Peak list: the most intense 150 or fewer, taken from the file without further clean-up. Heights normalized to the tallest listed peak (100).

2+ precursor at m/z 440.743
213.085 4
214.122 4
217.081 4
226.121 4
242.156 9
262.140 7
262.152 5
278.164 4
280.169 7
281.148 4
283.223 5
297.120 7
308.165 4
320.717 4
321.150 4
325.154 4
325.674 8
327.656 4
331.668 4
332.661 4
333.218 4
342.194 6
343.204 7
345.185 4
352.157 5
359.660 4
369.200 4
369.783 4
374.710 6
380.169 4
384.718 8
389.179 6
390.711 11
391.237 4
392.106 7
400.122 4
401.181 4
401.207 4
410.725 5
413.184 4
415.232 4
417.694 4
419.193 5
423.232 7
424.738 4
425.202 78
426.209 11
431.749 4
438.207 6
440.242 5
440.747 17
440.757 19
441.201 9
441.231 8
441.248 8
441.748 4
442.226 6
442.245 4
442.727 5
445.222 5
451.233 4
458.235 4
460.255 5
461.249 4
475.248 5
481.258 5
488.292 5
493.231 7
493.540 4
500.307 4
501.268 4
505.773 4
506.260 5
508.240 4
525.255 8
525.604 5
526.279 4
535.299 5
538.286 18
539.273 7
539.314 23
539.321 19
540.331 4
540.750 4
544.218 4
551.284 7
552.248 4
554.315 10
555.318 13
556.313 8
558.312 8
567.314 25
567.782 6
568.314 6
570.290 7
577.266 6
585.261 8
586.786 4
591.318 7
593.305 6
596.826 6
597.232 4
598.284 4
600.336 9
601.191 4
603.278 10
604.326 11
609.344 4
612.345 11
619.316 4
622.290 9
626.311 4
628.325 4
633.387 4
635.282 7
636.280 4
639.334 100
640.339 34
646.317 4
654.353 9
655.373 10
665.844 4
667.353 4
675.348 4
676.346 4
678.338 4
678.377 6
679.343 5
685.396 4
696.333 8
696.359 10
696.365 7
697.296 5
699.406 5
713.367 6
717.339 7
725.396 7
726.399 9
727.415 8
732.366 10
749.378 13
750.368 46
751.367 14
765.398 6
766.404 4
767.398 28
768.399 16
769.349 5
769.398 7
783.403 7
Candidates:
* LQTIYDK (0.99)
Mods: none
Molecular formula: C40H65N9O13
Calculated monoisotopic mass: 879.4702 Da
Explained intensity: 32%
Backbone bonds with an ion: 5 of 6
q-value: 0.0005
Observed mass: 879.471 Da
Residues whose order the peaks leave open: D6-K7
Fragment annotation: 262.140 [y2] | 425.202 [y3] | 538.286 [y4] | 639.334 [y5] | 767.398 [y6] | 749.378 [y6-H2O] | 750.368 [y6-NH3] | 717.339 [b6-NH3] | 493.231 [int(TIYD)] | 506.260 [int(QTIY)] | 426.209 [y3 M+1] | 640.339 [y5 M+1] | 751.367 [y6-NH3 M+1] | 768.399 [y6 M+1] | 769.398 [y6 M+2]

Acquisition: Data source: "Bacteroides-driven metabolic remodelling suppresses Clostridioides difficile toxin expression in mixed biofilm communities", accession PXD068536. The origin of the sample is Phocaeicola dorei CL02T00C15. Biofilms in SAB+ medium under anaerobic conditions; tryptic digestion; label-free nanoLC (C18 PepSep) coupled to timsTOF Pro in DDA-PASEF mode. Sample conditions: strain: CL02T00C15; medium: SAB+ broth. Digestion enzyme: trypsin. Analysis was carried out on timsTOF Pro.